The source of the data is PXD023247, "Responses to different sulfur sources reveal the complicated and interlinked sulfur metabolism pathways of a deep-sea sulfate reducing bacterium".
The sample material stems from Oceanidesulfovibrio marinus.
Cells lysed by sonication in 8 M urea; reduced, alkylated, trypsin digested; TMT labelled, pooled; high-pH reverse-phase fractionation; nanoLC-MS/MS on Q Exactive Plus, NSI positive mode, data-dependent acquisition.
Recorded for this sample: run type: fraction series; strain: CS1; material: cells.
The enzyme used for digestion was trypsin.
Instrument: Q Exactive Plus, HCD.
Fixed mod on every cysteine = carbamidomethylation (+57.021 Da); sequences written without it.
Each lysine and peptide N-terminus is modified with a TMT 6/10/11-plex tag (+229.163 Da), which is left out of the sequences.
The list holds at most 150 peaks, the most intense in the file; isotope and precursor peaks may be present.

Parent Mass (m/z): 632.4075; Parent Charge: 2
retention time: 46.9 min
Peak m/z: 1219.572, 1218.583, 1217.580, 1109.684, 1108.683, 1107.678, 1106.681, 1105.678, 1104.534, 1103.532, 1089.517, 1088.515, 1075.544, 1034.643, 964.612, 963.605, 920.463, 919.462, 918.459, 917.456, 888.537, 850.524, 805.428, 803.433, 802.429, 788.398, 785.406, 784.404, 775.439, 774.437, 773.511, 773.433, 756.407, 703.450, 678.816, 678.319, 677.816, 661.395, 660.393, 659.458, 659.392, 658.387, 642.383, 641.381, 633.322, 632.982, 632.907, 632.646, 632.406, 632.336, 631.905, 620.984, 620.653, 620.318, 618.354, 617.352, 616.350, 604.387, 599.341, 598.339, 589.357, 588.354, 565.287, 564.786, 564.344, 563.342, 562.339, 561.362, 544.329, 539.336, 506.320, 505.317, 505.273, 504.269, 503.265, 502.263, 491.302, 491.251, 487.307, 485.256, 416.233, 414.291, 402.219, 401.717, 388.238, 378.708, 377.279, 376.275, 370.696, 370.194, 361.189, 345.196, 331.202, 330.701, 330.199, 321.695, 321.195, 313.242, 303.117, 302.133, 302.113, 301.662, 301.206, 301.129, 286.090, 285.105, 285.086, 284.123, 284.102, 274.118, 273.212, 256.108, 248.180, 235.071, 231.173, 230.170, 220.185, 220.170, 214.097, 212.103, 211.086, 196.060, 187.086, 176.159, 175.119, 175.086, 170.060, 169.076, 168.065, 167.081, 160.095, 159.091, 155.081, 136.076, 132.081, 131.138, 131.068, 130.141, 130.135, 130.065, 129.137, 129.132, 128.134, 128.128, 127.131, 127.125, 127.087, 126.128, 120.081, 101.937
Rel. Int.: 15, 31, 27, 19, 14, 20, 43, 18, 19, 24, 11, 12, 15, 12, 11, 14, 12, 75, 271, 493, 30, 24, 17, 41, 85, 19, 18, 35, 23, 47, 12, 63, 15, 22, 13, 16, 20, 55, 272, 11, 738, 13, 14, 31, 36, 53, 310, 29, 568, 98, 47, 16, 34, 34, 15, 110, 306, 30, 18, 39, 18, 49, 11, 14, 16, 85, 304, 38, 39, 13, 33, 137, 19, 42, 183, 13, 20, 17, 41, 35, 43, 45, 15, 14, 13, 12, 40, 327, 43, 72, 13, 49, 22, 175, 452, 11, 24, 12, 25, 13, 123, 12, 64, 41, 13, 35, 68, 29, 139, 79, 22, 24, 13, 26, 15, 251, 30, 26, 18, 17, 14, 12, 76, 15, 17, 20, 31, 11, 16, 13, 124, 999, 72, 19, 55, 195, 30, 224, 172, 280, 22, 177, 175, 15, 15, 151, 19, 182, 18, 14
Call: ALFVIDK 90%
Modified residues: only the fixed ones
Elemental formula: C55[13C]8H104N10[15N]2O14
Error: +0.0 ppm
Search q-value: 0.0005
Neutral mass: 1262.800 Da
Residues the ladder does not order: none
Identified fragments:
y1: 376.275
y2: 491.302
y3: 604.387
y4: 703.450
y5: 850.524
y6: 963.605
b1: 301.206
b2: 414.291
b3: 561.362
b5: 773.511
b6: 888.537
a1: 273.212
p^2: 632.406
imm. F: 120.081
intact tag: 230.170
reporter: 126.128
reporter: 127.125
reporter: 127.131
reporter: 128.128
reporter: 128.134
reporter: 129.132
reporter: 129.137
reporter: 130.135
reporter: 130.141
reporter: 131.138
intact tag+i: 231.173
y1+i: 377.279
p^2+i: 632.907
y6+i: 964.612